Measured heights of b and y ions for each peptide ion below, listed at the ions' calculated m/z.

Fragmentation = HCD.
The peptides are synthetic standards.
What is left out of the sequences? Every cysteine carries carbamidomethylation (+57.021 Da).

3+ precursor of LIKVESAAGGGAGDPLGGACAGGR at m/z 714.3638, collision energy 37
175.119 112 y1
227.175 56 b2
232.140 32 y2
289.162 77 y3
355.270 22 b3
360.199 85 y4
454.339 63 b4
458.227 150 y10++
463.769 15 b10++
520.230 114 y5
583.381 30 b5
591.267 71 y6
648.288 205 y7
705.310 999 y8
741.451 27 b7
812.488 21 b8
818.394 275 y9
915.447 553 y10
1030.474 34 y11
1087.495 54 y12
1226.638 68 b14

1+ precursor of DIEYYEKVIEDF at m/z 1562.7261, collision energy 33
166.086 12 y1
229.118 273 b2
281.113 27 y2
358.161 999 b3
521.224 765 b4
523.240 20 y4
684.288 310 b5
750.403 209 y6
813.330 284 b6
879.446 66 y7
941.425 88 b7
1040.494 763 b8
1042.509 25 y8
1153.578 142 b9
1282.620 42 b10
1397.647 26 b11

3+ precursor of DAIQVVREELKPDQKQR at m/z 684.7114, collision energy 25
175.119 255 y1
300.155 206 b3
386.209 396 y6++
450.257 146 y7++
506.799 266 y8++
559.331 94 y4
747.402 321 b13++
771.411 999 y6
876.989 392 y14++
899.506 134 y7
1040.537 222 b9
1153.621 279 b10

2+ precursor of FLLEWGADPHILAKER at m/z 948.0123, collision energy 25
175.119 39 y1
261.160 132 b2
304.162 38 y2
374.244 80 b3
432.257 41 y3
482.290 36 y8++
503.286 206 b4
503.294 206 y4
603.833 23 y11++
616.378 89 y5
689.366 108 b5
696.869 200 b12++
696.873 200 y12++
729.462 35 y6
746.387 62 b6
761.394 137 y13++
817.424 60 b7
817.936 241 y14++
866.521 15 y7
874.478 41 y15++
932.451 334 b8
963.573 999 y8
1078.600 103 y9
1149.637 76 y10
1166.563 32 b10
1206.659 287 y11
1279.647 60 b11
1392.731 198 b12
1392.738 198 y12
1463.768 33 b13
1521.781 60 y13
1634.865 17 y14
1720.906 20 b15

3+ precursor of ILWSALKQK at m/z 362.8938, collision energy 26
147.113 68 y1
227.175 86 b2
258.679 6 y4++
275.171 67 y2
294.197 14 y5++
337.713 49 y6++
403.266 94 y3
430.753 458 y7++
487.295 334 y8++
516.350 93 y4
587.388 235 y5
674.420 999 y6
684.408 8 b6
860.499 138 y7

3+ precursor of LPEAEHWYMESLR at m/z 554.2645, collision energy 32
175.119 289 y1
211.144 158 b2
288.203 128 y2
340.187 28 b3
375.235 251 y3
432.206 36 b7++
492.734 48 y7++
504.278 337 y4
540.266 31 b5
561.263 315 y8++
625.785 33 y9++
635.318 804 y5
661.303 396 y10++
677.325 101 b6
687.295 26 b11++
725.825 608 y11++
774.351 999 y12++
798.381 965 y6
984.461 634 y7
1121.520 174 y8
1250.562 56 y9
1321.599 62 y10

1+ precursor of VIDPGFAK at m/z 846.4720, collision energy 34
147.113 32 y1
213.160 16 b2
218.150 80 y2
328.187 40 b3
365.218 78 y3
422.240 63 y4
482.261 32 b5
519.293 999 y5
629.329 41 b6
634.320 57 y6
700.366 27 b7
747.404 7 y7